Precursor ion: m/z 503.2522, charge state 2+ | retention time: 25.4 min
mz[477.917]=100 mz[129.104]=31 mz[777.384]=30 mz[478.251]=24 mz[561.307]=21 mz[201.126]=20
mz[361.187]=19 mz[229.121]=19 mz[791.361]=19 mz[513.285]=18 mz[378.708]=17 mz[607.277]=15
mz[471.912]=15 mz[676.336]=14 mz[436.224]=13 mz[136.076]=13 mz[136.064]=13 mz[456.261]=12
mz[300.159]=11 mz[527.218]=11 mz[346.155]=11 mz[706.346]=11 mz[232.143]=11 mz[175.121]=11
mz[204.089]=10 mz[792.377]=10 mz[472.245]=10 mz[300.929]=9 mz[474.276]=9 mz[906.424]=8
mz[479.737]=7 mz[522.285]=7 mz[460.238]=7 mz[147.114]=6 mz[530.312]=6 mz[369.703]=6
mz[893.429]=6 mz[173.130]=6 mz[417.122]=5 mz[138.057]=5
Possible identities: {"VEAVSDETR": "99%"}
Modified residues: none
Elemental formula: C40H68N12O18
Theoretical neutral mass: 1004.4775 Da
Source protein: Universal stress protein (KII88_08655, A0AB35G1F1)
Residues: 60-68
Measured neutral mass: 1004.490 Da
Residues the ladder does not order: S5-T8
Explained peaks: [(175.121, "y1"), (201.126, "a2"), (229.121, "b2"), (300.159, "b3"), (607.277, "y5"), (706.346, "y6"), (777.384, "y7"), (906.424, "y8")]

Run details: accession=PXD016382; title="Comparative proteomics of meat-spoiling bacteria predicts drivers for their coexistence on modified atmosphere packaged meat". Recorded for this sample: material: bacterial cells; medium: meat simulation medium; time: exponential growth phase. Peptides were produced with trypsin as the protease. Measured on Q Exactive HF-X (HCD).